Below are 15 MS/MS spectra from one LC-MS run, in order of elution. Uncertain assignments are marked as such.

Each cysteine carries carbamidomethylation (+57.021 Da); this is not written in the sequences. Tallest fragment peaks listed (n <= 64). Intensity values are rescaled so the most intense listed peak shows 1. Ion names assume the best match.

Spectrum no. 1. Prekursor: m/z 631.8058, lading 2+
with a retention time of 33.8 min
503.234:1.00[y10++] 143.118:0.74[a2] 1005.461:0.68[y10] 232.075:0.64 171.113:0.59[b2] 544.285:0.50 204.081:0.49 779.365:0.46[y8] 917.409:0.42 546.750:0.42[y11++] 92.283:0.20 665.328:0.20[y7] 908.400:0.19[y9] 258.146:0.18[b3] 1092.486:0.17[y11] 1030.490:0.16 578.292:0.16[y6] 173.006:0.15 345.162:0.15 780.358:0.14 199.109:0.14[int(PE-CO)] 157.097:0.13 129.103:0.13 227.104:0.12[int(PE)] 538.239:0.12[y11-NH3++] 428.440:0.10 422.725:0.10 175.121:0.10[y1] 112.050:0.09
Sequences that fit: {"GISPENSSTGSAR": "fairly confident"}
PTMs: none
Formula: C49H83N17O22
Share of listed intensity explained: 61%
Order not shown by the fragments: G1-I2, S8-A12
Likely also present: CAISGNDPNTGR [z=2] - b2 232.075, b3 345.162, y5 544.285, y9 917.409, y10 1030.490

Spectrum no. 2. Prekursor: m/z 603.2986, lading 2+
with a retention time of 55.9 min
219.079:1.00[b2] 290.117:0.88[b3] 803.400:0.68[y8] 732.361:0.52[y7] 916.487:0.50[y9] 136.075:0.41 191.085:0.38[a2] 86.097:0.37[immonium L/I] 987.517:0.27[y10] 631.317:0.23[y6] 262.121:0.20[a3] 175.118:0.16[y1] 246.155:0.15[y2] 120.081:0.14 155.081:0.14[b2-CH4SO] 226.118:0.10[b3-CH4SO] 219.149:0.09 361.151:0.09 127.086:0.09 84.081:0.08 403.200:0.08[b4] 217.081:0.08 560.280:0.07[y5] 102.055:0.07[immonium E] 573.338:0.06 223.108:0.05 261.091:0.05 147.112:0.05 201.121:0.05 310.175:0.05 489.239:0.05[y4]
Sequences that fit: {"M(+15.99)AALATAANEAR": "confident"}
PTMs: oxidation on M1
Formula: C48H84N16O18S
Share of listed intensity explained: 82%
Order not shown by the fragments: M1-A2, N9-E10

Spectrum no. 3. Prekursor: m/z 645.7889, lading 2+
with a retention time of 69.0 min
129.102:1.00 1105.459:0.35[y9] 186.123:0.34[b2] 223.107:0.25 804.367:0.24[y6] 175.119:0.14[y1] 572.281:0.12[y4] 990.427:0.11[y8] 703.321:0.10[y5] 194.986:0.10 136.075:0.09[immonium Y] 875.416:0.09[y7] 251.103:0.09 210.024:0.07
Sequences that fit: {"GKDDATMAYYR": "fairly confident"}
PTMs: none
Formula: C55H83N15O19S
Share of listed intensity explained: 51%
Order not shown by the fragments: G1-K2, A8-Y10

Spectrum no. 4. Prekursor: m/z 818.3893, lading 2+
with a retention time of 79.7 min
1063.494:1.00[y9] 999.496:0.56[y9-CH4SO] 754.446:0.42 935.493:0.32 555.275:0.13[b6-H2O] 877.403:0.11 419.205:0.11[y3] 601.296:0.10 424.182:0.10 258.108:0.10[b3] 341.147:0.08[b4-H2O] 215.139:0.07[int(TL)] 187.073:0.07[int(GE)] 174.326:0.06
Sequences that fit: {"AGETTLPEVM(+15.99)TAPM(+15.99)R": "tentative"}

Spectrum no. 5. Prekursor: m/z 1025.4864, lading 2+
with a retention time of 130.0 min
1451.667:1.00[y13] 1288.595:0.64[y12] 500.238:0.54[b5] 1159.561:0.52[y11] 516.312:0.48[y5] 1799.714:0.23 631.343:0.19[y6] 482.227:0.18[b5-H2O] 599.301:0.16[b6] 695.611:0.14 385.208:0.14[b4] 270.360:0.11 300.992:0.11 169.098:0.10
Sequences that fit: {"VGLDDVYEGNDEIDGNVVK": "fairly confident"}
PTMs: none
Formula: C87H136N22O35
Share of listed intensity explained: 84%
Order not shown by the fragments: V1-D4, G9-I13, G15-K19

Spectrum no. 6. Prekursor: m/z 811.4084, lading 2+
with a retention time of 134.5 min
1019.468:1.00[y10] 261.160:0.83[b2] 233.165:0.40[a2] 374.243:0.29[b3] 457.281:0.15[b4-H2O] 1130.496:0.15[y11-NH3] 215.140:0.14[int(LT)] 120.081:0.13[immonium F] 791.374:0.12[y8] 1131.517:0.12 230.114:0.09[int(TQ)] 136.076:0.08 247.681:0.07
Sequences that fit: {"IFLTQPMGGDAMNVK": "fairly confident"}
PTMs: none
Formula: C71H116N18O21S2
Share of listed intensity explained: 92%
Order not shown by the fragments: I1-F2, T4-Q5, P6-M7, G8-K15

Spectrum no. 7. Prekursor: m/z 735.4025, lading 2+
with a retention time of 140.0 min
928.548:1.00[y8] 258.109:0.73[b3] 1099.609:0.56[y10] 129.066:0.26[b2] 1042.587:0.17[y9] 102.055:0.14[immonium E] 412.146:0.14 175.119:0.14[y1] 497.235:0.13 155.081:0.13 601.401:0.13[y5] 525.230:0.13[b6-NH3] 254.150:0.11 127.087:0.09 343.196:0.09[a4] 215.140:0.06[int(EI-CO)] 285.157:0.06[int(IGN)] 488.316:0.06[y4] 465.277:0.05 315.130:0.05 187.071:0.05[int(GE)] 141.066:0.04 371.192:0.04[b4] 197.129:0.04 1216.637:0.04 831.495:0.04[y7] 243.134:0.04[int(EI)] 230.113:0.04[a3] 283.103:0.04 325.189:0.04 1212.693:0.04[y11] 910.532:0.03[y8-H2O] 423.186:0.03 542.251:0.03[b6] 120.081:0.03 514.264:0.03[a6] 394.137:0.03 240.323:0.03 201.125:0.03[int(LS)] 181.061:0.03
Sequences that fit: {"AGEIGNPTELSILR": "confident"}
PTMs: none
Formula: C63H108N18O22
Share of listed intensity explained: 78%
Order not shown by the fragments: A1-G2, T8-E9, S11-L13

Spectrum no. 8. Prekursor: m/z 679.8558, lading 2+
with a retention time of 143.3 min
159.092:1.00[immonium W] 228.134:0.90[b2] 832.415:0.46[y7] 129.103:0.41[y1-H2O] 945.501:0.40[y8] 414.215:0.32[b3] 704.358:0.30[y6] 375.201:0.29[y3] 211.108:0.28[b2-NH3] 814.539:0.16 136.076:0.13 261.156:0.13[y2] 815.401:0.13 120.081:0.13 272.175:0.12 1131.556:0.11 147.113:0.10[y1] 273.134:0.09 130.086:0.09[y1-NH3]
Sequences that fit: {"LNWLQSELNNK": "confident"}
PTMs: none
Formula: C60H95N17O19
Share of listed intensity explained: 84%
Order not shown by the fragments: L1-N2, S6-L8

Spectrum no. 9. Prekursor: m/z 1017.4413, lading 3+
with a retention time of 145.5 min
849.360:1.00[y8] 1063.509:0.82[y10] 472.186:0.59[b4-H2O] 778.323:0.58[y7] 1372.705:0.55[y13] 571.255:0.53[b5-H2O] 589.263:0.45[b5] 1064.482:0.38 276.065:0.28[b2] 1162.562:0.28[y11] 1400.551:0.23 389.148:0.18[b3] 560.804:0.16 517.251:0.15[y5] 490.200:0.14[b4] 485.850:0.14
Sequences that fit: {"CDITVPDDTEQDECPIVTIATCGNGNR": "fairly confident"}
PTMs: only the fixed ones
Formula: C121H196N36O50S3
Share of listed intensity explained: 86%
Order not shown by the fragments: C1-D2, P6-C14, P15-I16, T18-I19, T21-C22, G23-R27

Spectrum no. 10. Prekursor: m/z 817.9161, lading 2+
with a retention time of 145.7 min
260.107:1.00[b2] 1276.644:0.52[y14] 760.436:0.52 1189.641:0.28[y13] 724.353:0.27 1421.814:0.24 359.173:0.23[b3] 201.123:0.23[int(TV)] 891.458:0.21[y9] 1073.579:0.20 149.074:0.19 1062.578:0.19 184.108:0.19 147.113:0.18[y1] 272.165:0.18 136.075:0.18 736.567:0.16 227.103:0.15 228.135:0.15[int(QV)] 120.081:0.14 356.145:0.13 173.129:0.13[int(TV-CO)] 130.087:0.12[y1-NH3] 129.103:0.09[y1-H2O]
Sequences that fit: {"MQVSGAGIGETVAGVMK": "fairly confident"}
PTMs: none
Formula: C68H119N19O23S2
Share of listed intensity explained: 53%
Order not shown by the fragments: M1-Q2, G5-I8, G9-M16

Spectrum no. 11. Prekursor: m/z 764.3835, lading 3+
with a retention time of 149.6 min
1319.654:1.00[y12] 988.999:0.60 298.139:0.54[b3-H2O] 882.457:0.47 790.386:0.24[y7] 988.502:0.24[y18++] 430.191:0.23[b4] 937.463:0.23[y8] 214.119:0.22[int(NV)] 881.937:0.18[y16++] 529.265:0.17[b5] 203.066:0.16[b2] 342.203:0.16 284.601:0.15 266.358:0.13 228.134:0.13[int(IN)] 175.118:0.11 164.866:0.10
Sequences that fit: {"DSINVESVKPDGIFGNTELEK": "fairly confident"}
PTMs: none
Formula: C99H159N25O37
Share of listed intensity explained: 66%
Order not shown by the fragments: D1-S2, E6-K9, P10-I13, G15-K21

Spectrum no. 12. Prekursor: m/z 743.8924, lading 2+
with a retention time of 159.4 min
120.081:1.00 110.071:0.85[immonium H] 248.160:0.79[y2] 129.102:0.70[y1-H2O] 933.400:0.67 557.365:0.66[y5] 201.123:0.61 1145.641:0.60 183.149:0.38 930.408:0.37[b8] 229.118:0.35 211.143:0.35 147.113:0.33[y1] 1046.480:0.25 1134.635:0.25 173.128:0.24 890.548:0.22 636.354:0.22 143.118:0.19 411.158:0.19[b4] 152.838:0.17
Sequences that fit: {"DTHGWYGIPLVTK": "fairly confident"}
PTMs: none
Formula: C70H103N17O19
Share of listed intensity explained: 41%
Order not shown by the fragments: D1-G4, W5-I8, P9-V11

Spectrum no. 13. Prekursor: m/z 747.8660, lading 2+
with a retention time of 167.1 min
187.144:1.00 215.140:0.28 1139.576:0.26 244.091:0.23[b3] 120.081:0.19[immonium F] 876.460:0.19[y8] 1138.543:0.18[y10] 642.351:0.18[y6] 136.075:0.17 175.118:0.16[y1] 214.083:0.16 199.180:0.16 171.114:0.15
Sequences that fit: {"GEGLFDSFGPAIER": "fairly confident"}
PTMs: none
Formula: C67H99N17O22
Share of listed intensity explained: 34%
Order not shown by the fragments: G1-G3, F5-D6, S7-F8, G9-E13

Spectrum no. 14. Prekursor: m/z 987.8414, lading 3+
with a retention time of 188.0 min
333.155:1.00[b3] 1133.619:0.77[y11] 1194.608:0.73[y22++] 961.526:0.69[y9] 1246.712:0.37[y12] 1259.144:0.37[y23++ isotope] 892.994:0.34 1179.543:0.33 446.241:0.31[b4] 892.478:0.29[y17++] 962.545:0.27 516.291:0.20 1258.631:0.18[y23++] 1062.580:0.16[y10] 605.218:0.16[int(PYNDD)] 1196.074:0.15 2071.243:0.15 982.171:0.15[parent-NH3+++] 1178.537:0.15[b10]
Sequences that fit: {"ANFIKPYNDDPFVGHLATPITSSSLTR": "fairly confident"}
PTMs: none
Formula: C134H205N35O41
Share of listed intensity explained: 79%
Order not shown by the fragments: A1-F3, P6-D10, P11-H15, P19-R27

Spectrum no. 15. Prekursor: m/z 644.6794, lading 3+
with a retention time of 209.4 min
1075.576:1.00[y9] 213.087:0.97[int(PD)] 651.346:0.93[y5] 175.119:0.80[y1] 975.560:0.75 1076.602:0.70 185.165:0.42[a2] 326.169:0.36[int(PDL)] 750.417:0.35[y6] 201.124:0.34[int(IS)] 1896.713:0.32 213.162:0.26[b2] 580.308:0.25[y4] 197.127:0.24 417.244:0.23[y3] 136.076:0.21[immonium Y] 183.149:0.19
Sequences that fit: {"VISNMGALAPDLVAYLER": "fairly confident"}
PTMs: none
Formula: C86H142N22O26S
Share of listed intensity explained: 74%
Order not shown by the fragments: V1-I2, S3-A9, P10-L12, L16-E17

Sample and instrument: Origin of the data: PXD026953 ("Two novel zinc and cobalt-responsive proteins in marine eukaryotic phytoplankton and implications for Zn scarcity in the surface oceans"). Log-phase biomass pooled from duplicate cultures; SDS/HEPES lysis, DTT/iodoacetamide, magnetic bead (SP3-like) cleanup, overnight trypsin digestion; reverse-phase LC-MS/MS on a Q Exactive, technical triplicate injections, spectral counting. Conditions of this sample: organism: Thalassiosira pseudonana; strain: CCMP1335; material: whole cells; treatment: zinc added (no cobalt); time: log phase; medium: EDTA-buffered trace metal seawater medium. Digestion enzyme: trypsin. The measurements were made on Q Exactive.